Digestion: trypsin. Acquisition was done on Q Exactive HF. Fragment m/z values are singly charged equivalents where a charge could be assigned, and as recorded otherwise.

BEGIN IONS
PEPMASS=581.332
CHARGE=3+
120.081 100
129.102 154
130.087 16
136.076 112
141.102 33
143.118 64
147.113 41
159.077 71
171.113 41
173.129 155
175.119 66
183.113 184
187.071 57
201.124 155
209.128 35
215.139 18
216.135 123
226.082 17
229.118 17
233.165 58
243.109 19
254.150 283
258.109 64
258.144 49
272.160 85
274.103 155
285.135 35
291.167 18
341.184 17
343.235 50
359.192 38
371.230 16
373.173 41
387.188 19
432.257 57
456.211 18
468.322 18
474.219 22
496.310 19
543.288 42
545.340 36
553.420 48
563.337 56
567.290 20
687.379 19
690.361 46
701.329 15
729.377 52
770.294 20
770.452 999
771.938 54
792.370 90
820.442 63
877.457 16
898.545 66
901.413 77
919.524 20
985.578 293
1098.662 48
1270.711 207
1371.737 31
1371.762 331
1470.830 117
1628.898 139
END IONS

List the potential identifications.
LSAVTGDISKPQLGLSR
Confidence: near certain, 99%

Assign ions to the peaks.
143.118 [internal AV-CO], 159.077 [internal SA], 171.113 [internal AV], 173.129 [a2], 175.119 [y1], 183.113 [b2-H2O], 201.124 [b2], 216.135 [internal SK], 229.118 [internal DI], 254.150 [b3-H2O], 258.144 [internal SAV], 272.160 [b3], 274.103 [internal TGD], 343.235 [a4], 359.192 [internal SAVT], 371.230 [b4], 373.173 [internal VTGD], 387.188 [internal TGDI], 432.257 [y4], 545.340 [y5], 770.452 [y7], 898.545 [y8], 985.578 [y9], 1098.662 [y10], 1270.711 [y12], 1371.762 [y13], 1470.830 [y14], 1628.898 [y16]

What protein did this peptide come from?
Alpha-aminoadipate reductase (BJF96_g502, A0AA45ARC2), residues 826 to 842 (other genes whose proteins hold it: 1).